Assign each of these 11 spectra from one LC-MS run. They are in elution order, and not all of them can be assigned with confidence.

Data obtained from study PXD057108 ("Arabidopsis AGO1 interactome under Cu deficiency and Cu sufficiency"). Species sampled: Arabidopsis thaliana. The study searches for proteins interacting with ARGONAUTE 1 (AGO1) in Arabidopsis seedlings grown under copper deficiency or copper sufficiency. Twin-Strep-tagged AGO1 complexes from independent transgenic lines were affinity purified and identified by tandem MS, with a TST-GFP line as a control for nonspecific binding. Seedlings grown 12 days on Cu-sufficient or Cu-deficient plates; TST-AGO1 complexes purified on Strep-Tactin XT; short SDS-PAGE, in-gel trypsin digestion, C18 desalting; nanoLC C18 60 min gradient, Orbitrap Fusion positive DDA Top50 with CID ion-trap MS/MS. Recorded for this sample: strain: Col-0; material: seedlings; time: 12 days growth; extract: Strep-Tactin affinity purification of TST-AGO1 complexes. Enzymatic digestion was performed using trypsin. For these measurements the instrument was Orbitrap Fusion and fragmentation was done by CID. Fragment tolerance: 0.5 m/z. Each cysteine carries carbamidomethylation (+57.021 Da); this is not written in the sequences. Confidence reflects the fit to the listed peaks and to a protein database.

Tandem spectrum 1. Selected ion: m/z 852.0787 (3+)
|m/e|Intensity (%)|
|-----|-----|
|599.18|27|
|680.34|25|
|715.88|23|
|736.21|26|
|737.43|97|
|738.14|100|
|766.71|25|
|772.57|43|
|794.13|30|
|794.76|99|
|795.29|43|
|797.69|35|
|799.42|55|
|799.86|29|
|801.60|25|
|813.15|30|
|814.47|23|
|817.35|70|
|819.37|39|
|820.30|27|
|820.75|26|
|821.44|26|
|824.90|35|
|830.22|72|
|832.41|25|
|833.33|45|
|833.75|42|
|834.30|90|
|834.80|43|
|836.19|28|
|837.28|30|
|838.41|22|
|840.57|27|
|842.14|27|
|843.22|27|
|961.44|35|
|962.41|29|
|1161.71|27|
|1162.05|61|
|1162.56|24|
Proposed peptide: unidentified

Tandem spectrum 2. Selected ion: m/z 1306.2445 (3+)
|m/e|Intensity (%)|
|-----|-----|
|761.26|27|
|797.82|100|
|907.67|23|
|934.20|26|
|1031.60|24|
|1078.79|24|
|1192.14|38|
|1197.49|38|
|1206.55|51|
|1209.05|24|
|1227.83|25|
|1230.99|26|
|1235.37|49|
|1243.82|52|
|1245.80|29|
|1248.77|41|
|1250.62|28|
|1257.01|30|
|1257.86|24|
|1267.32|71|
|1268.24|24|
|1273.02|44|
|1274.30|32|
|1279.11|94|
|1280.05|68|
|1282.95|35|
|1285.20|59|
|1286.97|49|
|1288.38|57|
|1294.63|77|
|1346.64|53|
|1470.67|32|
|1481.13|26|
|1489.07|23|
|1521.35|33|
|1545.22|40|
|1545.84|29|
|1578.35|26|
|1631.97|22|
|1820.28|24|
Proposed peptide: NTEFYGDEHLGSTTNGNM[Oxidation]VHTPATGNYDDSLETRR isolated at M+1
Probability correct: 40%
Other possibilities: NTEFYGDEHLGSTTN[Deamidated]GNM[Oxidation]VHTPATGNYDDSLETRR [5%]; anything else [55%]
The 1 Da shift has two readings: isotope or deamidation.
Labelled peaks under the best match:
m/z 761.26: y6
m/z 797.82: y14++
m/z 1206.55: b10
m/z 1245.80: b23++
m/z 1250.62: y10-H2O
m/z 1481.13: y27++
m/z 1545.22: y28++
m/z 1578.35: b29++

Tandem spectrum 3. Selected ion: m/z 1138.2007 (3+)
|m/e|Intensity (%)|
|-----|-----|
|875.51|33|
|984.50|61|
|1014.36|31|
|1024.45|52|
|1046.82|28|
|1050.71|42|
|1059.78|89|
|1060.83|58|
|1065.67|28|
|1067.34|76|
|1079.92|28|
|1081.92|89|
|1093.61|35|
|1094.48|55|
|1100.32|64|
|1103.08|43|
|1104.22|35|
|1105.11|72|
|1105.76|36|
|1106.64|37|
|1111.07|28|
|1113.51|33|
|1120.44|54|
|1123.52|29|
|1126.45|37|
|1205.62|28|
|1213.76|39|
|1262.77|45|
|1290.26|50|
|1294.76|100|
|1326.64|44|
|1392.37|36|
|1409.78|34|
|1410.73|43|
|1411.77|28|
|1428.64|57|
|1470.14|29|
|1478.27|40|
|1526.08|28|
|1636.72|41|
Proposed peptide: SQLQTANEDTDNKKSDNIDSNSMLENSLTAK isolated at M+1
Probability correct: 85%
Other possibilities: anything else [15%]
Formula: C136H227N41O59S
Labelled peaks:
m/z 875.51: y8
m/z 1059.78: b19++
m/z 1065.67: b29+++
m/z 1093.61: y10
m/z 1103.08: b20++
m/z 1105.11: y20++
m/z 1294.76: y12
m/z 1392.37: y25++
m/z 1409.78: y13
m/z 1478.27: y27++
m/z 1636.72: y15

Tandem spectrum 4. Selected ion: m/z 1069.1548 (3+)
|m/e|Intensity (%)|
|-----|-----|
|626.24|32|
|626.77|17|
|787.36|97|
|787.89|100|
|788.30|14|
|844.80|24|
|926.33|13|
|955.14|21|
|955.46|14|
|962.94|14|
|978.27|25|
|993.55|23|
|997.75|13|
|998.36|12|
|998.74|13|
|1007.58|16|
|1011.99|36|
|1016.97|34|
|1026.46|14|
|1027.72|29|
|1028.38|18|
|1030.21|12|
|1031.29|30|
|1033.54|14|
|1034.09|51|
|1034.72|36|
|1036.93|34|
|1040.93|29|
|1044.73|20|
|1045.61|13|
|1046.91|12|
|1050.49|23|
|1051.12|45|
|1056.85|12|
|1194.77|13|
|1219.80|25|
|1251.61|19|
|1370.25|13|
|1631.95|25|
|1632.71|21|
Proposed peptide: QQPPAGSTPSQQFYNPPQPQPSM[Oxidation]YDGAGGR isolated at M+1
Probability correct: 45%
Other possibilities: QQPPAGSTPSQQFYN[Deamidated]PPQPQPSM[Oxidation]YDGAGGR [10%]; anything else [45%]
The 1 Da shift has two readings: isotope or deamidation.
Labelled peaks under the best match:
m/z 626.24: y12++
m/z 787.36: y15++
m/z 844.80: y16++
m/z 926.33: y17++
m/z 1016.97: b19-H2O++
m/z 1026.46: y10
m/z 1219.80: y22++
m/z 1251.61: y12
m/z 1631.95: b15

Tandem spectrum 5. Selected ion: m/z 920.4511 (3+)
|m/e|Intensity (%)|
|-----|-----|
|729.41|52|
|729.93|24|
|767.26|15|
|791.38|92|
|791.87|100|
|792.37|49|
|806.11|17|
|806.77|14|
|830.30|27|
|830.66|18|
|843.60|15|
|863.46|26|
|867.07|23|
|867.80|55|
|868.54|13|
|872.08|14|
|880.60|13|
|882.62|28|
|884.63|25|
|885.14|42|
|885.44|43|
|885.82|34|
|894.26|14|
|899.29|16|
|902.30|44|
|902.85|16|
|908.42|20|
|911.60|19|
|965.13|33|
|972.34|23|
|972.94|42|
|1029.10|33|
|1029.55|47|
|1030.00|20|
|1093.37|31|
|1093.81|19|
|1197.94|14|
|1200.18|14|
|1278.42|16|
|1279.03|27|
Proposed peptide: TEDDIKLAN[Deamidated]SVDVGSLRDPQEDSVR
Probability correct: 35%
Other possibilities: TEDDIKLANSVDVGSLRDPQ[Deamidated]EDSVR [20%]; anything else [45%]
Positional isomers that this scan does not fully resolve.
Labelled peaks under the best match:
m/z 729.41: y13++
m/z 767.26: y21+++
m/z 830.30: y7 or b16++
m/z 908.42: b17++
m/z 972.94: y18++
m/z 1029.55: y19++
m/z 1093.37: y20++
m/z 1200.18: b22++

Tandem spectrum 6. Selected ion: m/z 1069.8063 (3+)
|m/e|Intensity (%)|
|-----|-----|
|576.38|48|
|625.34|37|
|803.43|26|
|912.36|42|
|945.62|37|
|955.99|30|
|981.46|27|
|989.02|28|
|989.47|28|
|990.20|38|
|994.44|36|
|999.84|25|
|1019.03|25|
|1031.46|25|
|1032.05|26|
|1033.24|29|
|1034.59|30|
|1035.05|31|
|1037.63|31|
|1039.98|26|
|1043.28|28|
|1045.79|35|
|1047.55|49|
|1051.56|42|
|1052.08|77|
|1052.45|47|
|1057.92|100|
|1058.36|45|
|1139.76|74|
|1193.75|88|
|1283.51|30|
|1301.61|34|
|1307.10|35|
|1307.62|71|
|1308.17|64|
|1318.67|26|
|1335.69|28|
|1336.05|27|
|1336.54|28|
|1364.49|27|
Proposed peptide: TGGGM[Oxidation]GYSSNPSGFSGGYTSSGGFN[Deamidated]ANLGGPSMK isolated at M+2
Probability correct: 55%
Other possibilities: TGGGM[Oxidation]GYSSNPSGFSGGYTSSGGFNAN[Deamidated]LGGPSMK isolated at M+2 [10%]; TGGGM[Oxidation]GYSSNPSGFSGGYTSSGGFNANLGGPSMK isolated at M+3 [5%]; anything else [30%]
The 1 Da shift has two readings: isotope or deamidation.
Labelled peaks under the best match:
m/z 576.38: y6
m/z 803.43: y8
m/z 945.62: y20++
m/z 989.47: y10
m/z 1019.03: y21++
m/z 1047.55: y22++
m/z 1139.76: y24++
m/z 1193.75: y12
m/z 1283.51: y27++

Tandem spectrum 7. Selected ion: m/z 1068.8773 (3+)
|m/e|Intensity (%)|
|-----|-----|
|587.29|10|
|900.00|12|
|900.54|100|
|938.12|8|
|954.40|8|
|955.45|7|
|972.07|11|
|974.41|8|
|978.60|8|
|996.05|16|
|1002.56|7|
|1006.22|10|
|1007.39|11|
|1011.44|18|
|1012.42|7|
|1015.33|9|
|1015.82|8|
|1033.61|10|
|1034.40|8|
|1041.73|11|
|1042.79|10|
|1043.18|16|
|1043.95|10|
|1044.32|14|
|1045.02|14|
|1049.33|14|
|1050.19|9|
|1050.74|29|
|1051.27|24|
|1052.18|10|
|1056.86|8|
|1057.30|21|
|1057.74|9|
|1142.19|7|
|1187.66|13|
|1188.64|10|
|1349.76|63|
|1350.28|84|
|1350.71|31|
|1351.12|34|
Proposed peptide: GEVGYPGGIFNPLNFAPTQEAKEKELANGR isolated at M+1
Probability correct: 60%
Other possibilities: anything else [40%]
Labelled peaks:
m/z 900.54: y25+++
m/z 1045.02: b20++
m/z 1057.30: y19++
m/z 1187.66: y21++
m/z 1349.76: y25++

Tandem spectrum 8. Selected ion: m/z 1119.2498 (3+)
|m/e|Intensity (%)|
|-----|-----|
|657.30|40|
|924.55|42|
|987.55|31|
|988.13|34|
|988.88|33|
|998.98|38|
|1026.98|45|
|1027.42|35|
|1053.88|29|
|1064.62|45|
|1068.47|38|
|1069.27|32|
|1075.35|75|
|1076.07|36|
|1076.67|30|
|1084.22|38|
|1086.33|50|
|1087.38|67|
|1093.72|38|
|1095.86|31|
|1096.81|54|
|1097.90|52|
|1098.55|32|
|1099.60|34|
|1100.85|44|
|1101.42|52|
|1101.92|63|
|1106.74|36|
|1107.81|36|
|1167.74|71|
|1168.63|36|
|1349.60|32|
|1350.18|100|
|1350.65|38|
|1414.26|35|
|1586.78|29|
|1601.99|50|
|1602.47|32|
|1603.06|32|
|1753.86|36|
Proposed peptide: YIDHGAPADQLAEAGLMPSHIAATALNLIGAPR isolated at M+1
Probability correct: 90%
Formula: C148H236N42O45S
Labelled peaks:
m/z 657.30: b6
m/z 924.55: y9
m/z 987.55: y20++
m/z 1026.98: y31+++
m/z 1064.62: y32+++
m/z 1068.47: b10
m/z 1096.81: y11
m/z 1167.74: y12
m/z 1168.63: y12 13C
m/z 1350.18: y27++
m/z 1601.99: y16
m/z 1753.86: b17

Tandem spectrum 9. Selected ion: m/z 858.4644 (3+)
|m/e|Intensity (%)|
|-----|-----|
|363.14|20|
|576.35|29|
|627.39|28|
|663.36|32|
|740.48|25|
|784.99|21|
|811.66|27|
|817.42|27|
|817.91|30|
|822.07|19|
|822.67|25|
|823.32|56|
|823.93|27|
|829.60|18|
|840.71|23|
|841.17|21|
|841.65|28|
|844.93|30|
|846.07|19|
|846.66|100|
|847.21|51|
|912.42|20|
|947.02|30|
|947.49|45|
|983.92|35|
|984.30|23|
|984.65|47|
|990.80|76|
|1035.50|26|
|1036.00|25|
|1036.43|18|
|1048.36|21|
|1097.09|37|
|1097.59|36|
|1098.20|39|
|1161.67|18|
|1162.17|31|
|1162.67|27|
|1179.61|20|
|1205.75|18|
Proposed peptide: SDQFKPLDVTEWLTTALGPLKGR isolated at M+1
Probability correct: 85%
Other possibilities: anything else [15%]
Formula: C117H186N30O35
Labelled peaks:
m/z 627.39: y6
m/z 740.48: y7
m/z 811.66: y8
m/z 912.42: y9
m/z 983.92: y18++
m/z 1048.36: y19++
m/z 1098.20: b20-H2O++
m/z 1162.17: b21-H2O++

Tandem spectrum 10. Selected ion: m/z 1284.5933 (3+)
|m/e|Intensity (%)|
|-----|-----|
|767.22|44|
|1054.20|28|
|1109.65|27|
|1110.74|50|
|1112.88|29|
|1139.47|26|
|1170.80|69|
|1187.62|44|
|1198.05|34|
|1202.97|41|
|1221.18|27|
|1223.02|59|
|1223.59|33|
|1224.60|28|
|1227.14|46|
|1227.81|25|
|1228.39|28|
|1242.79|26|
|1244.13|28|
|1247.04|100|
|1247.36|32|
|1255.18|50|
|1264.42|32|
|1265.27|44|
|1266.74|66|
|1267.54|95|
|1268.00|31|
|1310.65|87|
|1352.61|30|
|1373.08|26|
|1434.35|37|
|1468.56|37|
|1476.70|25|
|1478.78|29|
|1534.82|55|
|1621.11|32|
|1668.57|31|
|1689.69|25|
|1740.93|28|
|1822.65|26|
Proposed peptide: ACAGVGQSSLMAYYETM[Oxidation]FDQLDVTVAQMLVTDSSF
Probability correct: 25%
Other possibilities: NVPEDQWNTYASLLCDKCEERLVIDAGDSHSTK isolated at M+1 [15%]; ACAGVGQSSLM[Oxidation]AYYETMFDQLDVTVAQMLVTDSSF [15%]; anything else [45%]
Labelled peaks under the best match:
m/z 1170.80: b21++
m/z 1228.39: b22++
m/z 1689.69: b16

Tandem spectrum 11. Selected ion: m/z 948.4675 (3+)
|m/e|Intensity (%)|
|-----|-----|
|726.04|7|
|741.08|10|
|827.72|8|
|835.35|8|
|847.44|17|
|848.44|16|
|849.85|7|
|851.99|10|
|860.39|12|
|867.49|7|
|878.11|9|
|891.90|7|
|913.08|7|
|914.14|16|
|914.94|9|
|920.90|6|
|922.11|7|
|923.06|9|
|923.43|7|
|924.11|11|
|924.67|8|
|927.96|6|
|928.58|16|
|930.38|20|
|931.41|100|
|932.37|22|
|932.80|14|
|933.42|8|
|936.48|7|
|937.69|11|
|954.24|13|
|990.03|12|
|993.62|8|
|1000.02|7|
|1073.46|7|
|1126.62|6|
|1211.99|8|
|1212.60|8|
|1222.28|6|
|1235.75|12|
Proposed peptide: GTSKDDGSPVSIFALSGNNAQDGHLAAGR isolated at M+1
Probability correct: 60%
Other possibilities: IPLASPAETSADKGEASASEAVPDVTDSK [5%]; anything else [35%]
Different peptides fit this precursor.
Labelled peaks under the best match:
m/z 741.08: y15++
m/z 849.85: y17++
m/z 867.49: b18++
m/z 1126.62: b12-H2O